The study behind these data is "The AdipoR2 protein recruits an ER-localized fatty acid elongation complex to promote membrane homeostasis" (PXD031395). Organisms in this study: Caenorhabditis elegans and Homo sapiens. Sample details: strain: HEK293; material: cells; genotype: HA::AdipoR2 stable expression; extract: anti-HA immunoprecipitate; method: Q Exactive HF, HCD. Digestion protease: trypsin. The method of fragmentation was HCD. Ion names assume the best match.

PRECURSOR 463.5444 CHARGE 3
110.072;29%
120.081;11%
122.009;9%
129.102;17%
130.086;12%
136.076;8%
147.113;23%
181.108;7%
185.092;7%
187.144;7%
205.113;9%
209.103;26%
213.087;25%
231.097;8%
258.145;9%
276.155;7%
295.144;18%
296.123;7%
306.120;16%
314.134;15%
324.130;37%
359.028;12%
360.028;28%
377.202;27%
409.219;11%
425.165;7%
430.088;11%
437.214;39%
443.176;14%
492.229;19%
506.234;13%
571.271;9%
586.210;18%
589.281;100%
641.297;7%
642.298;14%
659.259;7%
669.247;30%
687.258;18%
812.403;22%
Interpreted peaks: 147.113 y1 +K | 276.155 y2 +E | 377.202 y3 +T | 492.229 y4 +D | 589.281 y5 +P | 295.144 y5++ | 209.103 b2 +HA | 324.130 b3 +D | 437.214 b4 +I | 586.210 b5 +C[Methylthio] | 687.258 b6 +T | 129.102 y1-H2O | 130.086 y1-NH3 | 258.145 y2-H2O | 571.271 y5-H2O | 306.120 b3-H2O | 669.247 b6-H2O | 181.108 a2 | 409.219 a4 | 659.259 a6 | 185.092 PD-CO internal | 213.087 PD internal | 231.097 TE internal | 296.123 PDT-H2O internal | 314.134 PDT internal | 443.176 PDTE internal | 110.072 imm. H
Best hit: HADIC[Methylthio]TLPDTEK
ID confidence: 99%
PTMs: methylthio (MMTS) blocking on C5 | Formula: C57H93N15O21S2 | Calculated monoisotopic mass: 1387.6112 Da | Precursor error: +0.1 ppm | Cleavages seen: 10 of 11 | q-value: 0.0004 | Protein match: Albumin (ALB, P02769) | Protein positions: 533-544 | Taxon: Bos taurus | Termini: one end was not made by the enzyme | Residues the ladder does not order: H1-A2